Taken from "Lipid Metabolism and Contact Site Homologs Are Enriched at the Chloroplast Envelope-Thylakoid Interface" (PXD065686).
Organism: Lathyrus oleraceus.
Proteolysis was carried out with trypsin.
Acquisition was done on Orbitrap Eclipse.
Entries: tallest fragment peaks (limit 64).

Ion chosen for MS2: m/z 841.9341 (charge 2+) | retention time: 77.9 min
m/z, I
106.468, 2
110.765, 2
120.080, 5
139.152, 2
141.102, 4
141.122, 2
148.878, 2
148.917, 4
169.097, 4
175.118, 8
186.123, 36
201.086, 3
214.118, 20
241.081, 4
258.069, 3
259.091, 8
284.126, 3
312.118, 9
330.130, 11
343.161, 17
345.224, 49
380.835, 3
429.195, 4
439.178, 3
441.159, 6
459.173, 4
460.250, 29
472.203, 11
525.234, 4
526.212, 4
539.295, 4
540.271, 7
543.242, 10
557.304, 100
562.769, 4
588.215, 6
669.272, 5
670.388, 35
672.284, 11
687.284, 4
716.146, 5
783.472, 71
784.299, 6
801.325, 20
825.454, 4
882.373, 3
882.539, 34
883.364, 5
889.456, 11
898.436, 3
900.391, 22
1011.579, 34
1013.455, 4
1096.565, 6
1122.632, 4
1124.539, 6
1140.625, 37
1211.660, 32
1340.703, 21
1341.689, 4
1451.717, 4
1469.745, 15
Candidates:
  NVEEAEEVILPN(deam)GIR, probability 0.99
Mods: deamidation on N12
Elemental formula: C72H119N19O27
Calculated mass: 1681.8523 Da
Error: +0.8 ppm
Intensity explained: 85%
Bonds covered: 12 of 14
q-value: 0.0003
Protein: peptidylprolyl isomerase (KIW84_070097, A0A9D4ZTX9)
Precursor neutral mass: 1681.854 Da
Fragment assignments: 175.118 (y1); 345.224 (y3); 460.250 (y4); 557.304 (y5); 670.388 (y6); 783.472 (y7); 882.539 (y8); 1011.579 (y9); 1140.625 (y10); 1211.660 (y11); 1340.703 (y12); 1469.745 (y13); 214.118 (b2); 343.161 (b3); 472.203 (b4); 543.242 (b5); 672.284 (b6); 801.325 (b7); 900.391 (b8); 540.271 (y5-NH3); 525.234 (b5-H2O); 526.212 (b5-NH3); 784.299 (b7-NH3); 883.364 (b8-NH3); 186.123 (a2); 201.086 (int(EA)); 241.081 (int(EE-H2O)); 259.091 (int(EE)); 312.118 (int(EEA-H2O)); 330.130 (int(EEA)); 429.195 (int(VEEA)); 459.173 (int(EEAE))